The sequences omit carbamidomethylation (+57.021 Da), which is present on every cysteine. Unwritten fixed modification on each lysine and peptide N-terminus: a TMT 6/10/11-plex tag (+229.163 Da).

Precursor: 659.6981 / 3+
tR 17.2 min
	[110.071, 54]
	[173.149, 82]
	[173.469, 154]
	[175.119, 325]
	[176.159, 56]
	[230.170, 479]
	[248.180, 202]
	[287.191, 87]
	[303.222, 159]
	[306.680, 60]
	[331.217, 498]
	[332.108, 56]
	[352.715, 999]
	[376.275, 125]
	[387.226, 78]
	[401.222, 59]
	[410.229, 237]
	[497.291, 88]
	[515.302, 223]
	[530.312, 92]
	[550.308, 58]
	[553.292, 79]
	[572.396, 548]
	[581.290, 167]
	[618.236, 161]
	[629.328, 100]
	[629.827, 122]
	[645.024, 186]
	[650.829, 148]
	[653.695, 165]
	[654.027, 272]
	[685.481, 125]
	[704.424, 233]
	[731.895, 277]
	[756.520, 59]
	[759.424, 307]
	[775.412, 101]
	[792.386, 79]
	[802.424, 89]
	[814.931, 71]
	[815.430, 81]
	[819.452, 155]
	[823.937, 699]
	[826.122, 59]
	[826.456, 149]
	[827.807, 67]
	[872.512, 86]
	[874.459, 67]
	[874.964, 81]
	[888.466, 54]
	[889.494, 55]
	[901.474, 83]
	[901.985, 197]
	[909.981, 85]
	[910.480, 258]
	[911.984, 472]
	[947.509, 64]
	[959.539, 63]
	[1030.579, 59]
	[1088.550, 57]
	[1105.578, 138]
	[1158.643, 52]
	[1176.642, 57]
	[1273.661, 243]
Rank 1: TPSPFLSAQN(deam)GKDR (very high)
Mass error: -0.4 ppm
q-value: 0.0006
Observed mass: 1976.072 Da
Residues whose order the peaks leave open: P4-F5, G11-D13
Peak annotations: 352.715: y4²⁺; 823.937: y13²⁺; 331.217: b1; 230.170: intact tag; 175.119: y1; 759.424: b5; 731.895: y11²⁺; 654.027: precursor-NH3³⁺; 1273.661: b10; 410.229: y5²⁺; 704.424: y4; 515.302: b3; 901.985: b13²⁺; 653.695: precursor-H2O³⁺; 303.222: a1; 819.452: y5; 1105.578: y8; 775.412: y12²⁺; 629.328: PSPFLS internal; 530.312: N(deam)GK internal; 802.424: y5-NH3; 497.291: b3-H2O; 872.512: b6; 815.430: y13-NH3²⁺; 553.292: y8²⁺; 814.931: y13-H2O²⁺; 947.509: y6; 959.539: b7; 401.222: y5-H2O²⁺; 1030.579: b8; 1088.550: y8-NH3; 1158.643: b9

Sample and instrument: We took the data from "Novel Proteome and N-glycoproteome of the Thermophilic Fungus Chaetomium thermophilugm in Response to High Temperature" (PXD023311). Organism(s): Thermochaetoides thermophila. Sample details: strain: CGMCC 3.17990; material: mycelium; medium: CCM medium; time: 3 days growth; temperature: 30, 50 and 55 °C mixed in one TMT set; fraction: 8. The proteins were cleaved with trypsin. The mass spectrometer used was Q Exactive Plus, with HCD as the fragmentation method.